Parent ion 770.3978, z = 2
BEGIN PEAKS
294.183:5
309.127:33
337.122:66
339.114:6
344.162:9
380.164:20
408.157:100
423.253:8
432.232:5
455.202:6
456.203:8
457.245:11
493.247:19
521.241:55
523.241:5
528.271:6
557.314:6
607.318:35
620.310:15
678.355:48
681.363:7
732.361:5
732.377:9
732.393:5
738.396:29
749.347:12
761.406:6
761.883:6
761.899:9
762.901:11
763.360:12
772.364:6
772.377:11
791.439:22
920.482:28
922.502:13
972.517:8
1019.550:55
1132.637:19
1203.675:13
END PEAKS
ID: (+42.01)-MYAIVEIAGQQFK [very strong, 99%]
Mass error: +0.5 ppm | Cleavages seen: 8 of 12
Peak assignments:
294.183 → y2
309.127 → a2
337.122 → b2
380.164 → a3
408.157 → b3
493.247 → a4
521.241 → b4
607.318 → y5
620.310 → b5
678.355 → y6
749.347 → b6
761.883 → p-NH3²⁺
791.439 → y7
920.482 → y8
1019.550 → y9
1132.637 → y10
1203.675 → y11

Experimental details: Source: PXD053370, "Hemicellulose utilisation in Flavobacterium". The specimen is from Flavobacterium sp. F52. Experimental condition: material: whole cells; medium: minimal A medium with glucose. The enzyme used for digestion was trypsin. The peptides were measured on Orbitrap Fusion.